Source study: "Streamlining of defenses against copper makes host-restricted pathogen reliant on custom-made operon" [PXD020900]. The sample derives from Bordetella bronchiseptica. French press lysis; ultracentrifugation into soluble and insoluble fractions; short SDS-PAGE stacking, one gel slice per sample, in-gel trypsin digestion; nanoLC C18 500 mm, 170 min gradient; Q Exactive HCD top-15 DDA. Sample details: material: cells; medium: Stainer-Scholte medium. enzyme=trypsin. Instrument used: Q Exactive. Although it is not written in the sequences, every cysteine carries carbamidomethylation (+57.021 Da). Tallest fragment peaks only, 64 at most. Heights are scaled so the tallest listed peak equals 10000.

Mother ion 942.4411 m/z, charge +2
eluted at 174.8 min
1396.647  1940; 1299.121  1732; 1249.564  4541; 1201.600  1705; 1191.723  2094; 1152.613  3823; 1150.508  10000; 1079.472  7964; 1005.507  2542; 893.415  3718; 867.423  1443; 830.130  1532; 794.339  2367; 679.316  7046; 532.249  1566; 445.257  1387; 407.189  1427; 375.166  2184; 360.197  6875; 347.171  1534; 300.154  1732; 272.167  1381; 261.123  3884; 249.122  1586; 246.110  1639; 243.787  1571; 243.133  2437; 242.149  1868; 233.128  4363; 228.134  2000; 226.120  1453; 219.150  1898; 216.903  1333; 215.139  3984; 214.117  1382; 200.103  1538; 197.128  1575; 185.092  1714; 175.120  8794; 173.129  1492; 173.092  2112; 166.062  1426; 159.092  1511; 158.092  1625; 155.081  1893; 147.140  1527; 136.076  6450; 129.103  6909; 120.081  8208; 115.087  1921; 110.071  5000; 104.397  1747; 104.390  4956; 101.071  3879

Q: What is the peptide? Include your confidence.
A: LESGTFVAGEVDFGDQGR
How sure: firm, 99%
Close rivals: none

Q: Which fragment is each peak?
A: y(1) (175.120), y(3) (360.197), y(5) (532.249), y(6) (679.316), y(7) (794.339), y(8) (893.415), y(10) (1079.472), y(11) (1150.508), y(12) (1249.564), y(13) (1396.647), b(2) (243.133), y(1)-NH3 (158.092), a(2) (215.139), internal VAG (228.134), internal SGT (246.110), internal TF (249.122), imm Q (101.071), imm F (120.081)

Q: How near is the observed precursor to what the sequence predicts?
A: Error in ppm: -1.1 (calculated m/z 942.4421).

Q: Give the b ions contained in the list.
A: b2.